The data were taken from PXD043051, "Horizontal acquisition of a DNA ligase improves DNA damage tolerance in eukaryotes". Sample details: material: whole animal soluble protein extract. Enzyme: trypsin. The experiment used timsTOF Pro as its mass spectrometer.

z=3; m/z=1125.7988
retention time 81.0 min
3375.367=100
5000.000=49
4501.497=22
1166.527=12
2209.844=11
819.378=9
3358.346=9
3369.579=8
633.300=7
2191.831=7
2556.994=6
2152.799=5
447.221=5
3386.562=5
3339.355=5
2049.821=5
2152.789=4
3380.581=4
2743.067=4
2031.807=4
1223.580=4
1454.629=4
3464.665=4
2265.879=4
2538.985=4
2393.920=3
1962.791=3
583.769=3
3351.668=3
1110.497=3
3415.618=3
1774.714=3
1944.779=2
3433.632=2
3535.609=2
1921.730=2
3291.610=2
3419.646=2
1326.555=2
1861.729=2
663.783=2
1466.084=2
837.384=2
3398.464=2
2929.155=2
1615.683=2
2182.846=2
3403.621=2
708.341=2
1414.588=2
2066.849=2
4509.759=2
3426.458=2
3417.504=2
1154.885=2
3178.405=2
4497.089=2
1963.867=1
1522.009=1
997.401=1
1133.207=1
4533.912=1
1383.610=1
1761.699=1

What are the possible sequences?
  KLDGMYEC[+57.0215]ILC[+57.0215]AC[+57.0215]C[+57.0215]STSC[+57.0215]PSYWWNADK, probability 99%

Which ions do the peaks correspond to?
[(447.221, "y4"), (583.769, "y9^2+"), (633.300, "y5"), (663.783, "y10^2+"), (708.341, "b6"), (819.378, "y6"), (837.384, "b7"), (997.401, "b8"), (1110.497, "b9"), (1166.527, "y9"), (1223.580, "b10"), (1326.555, "y10"), (1383.610, "b11"), (1761.699, "y14"), (1774.714, "b14"), (1861.729, "b15"), (1921.730, "y15"), (1944.779, "b16-H2O"), (1962.791, "b16"), (2031.807, "b17-H2O"), (2049.821, "b17"), (2152.799, "y17"), (2191.831, "b18-H2O"), (2209.844, "b18"), (2265.879, "y18"), (2393.920, "b20"), (2538.985, "y20"), (2556.994, "b21"), (2743.067, "b22"), (2929.155, "b23"), (3375.367, "parent")]

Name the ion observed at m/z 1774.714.
That peak, m/z 1774.714, is b14: the first 14 residues (KLDGMYECILCACC), charge 1+.